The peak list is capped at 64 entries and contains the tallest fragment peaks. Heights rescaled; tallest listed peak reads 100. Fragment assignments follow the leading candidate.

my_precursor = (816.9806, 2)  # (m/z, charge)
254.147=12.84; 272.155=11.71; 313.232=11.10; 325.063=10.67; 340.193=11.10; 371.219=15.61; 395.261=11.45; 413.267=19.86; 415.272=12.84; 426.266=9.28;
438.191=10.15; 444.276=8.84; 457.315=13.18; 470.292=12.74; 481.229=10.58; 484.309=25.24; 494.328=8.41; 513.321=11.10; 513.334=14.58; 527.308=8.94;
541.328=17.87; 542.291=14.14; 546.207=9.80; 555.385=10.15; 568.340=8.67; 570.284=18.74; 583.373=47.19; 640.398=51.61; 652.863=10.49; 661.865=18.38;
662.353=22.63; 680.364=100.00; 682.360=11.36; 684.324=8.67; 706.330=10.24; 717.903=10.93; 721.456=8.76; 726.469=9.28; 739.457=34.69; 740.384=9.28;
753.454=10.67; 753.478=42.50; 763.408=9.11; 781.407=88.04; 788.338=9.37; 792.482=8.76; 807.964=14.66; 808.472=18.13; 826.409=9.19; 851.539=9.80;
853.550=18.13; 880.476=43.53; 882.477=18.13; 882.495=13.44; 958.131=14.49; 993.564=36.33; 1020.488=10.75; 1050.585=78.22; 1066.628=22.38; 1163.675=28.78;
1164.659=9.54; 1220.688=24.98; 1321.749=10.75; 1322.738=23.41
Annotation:
y7	680.364
y8	781.407
y9	880.476
y10	993.564
y11	1050.585
y12	1163.675
y13	1220.688
y14	1321.749
y15^2+	717.903
b4	413.267
b5	470.292
b6	583.373
b7	640.398
b8	753.478
y7-H2O	662.353
y8-H2O	763.408
b4-H2O	395.261
a6	555.385
p-H2O^2+	807.964
p-NH3^2+	808.472
Peptide call: VVITGIGLVTPLGVGTH 99%
Mods: none
Precursor error: -8.8 ppm
Explained intensity: 54%
Bonds covered: 9 of 16
Measured neutral mass: 1631.947 Da

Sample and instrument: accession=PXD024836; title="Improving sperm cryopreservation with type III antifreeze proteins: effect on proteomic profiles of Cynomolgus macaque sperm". The study asks how antifreeze protein III (AFP III) protects cynomolgus macaque sperm during cryopreservation. Sperm proteomes of three groups were compared: fresh sperm, sperm frozen-thawed without AFP III, and sperm frozen-thawed with 0.1 µg/ml AFP III. Sample details: organism: Macaca fascicularis; material: sperm. The digesting enzyme was trypsin. For these measurements the instrument was timsTOF Pro.